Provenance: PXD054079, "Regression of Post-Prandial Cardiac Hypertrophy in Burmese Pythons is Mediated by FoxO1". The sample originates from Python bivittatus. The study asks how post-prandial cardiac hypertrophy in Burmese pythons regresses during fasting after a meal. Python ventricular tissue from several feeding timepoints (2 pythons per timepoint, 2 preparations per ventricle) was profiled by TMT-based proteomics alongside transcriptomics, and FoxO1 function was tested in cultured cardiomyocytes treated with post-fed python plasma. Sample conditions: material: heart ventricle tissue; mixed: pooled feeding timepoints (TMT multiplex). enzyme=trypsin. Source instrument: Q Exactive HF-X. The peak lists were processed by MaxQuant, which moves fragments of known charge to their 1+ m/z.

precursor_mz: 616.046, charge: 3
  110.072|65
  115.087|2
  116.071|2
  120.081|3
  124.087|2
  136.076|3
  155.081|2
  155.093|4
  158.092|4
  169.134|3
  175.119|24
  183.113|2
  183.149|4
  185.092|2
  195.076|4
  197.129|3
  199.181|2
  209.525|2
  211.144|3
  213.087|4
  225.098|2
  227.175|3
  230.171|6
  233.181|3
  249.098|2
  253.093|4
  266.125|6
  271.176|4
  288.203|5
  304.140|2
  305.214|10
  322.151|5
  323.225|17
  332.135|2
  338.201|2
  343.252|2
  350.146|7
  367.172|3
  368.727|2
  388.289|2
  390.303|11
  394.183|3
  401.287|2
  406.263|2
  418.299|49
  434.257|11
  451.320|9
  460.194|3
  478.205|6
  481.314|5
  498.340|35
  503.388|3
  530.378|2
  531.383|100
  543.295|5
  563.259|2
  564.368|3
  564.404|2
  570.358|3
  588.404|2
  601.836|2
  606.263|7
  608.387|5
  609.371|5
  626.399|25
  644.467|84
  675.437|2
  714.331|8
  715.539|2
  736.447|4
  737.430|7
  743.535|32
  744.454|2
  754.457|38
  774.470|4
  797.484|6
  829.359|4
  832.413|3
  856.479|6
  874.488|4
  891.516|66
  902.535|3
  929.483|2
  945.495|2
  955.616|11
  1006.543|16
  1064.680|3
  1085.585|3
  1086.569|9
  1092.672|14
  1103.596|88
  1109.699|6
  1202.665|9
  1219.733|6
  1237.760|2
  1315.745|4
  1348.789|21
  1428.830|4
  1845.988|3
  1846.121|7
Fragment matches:
b2 531.383
y9 1103.596
b3 644.467
y7 891.516
Imm-H 110.072
b1 418.299
y6 754.457
y4 498.340
b4 743.535
y5 626.399
y1 175.119
b9 1348.789
y8 1006.543
b7 1092.672
b6 955.616
a1 390.303
cleaved tag 305.214
y9-NH3 1086.569
y10 1202.665
internal-PDH 350.146
internal-PDHQQ 606.263
parent 1846.121
y6-NH3 737.430
internal-HQ 266.125
internal-PDHQ 478.205
y4-NH3 481.314
y5-NH3 609.371
y2 288.203
y9-H2O²⁺ 543.295
internal-PD 213.087
y2-NH3 271.176
y7-NH3 874.488
y12 1428.830
y11 1315.745
y1-NH3 158.092
internal-DH 253.093
internal-PL-CO 183.149
y9-H2O 1085.585
internal-PL 211.144
internal-LI 227.175
a2 503.388
internal-HQQ 394.183
internal-VP-CO 169.134
a7 1064.680
internal-VP 197.129
internal-LI-CO 199.181
a4 715.539
y10²⁺ 601.836
internal-PD-CO 185.092
y3 401.287
internal-DH-CO 225.098
Sequences that fit:
1. [+304.2071]-ILIVPDHQQPLLR: confident, 99%
Backbone bonds with an ion: 12 of 12; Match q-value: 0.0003; Species: Python bivittatus; Measured neutral mass: 1845.116 Da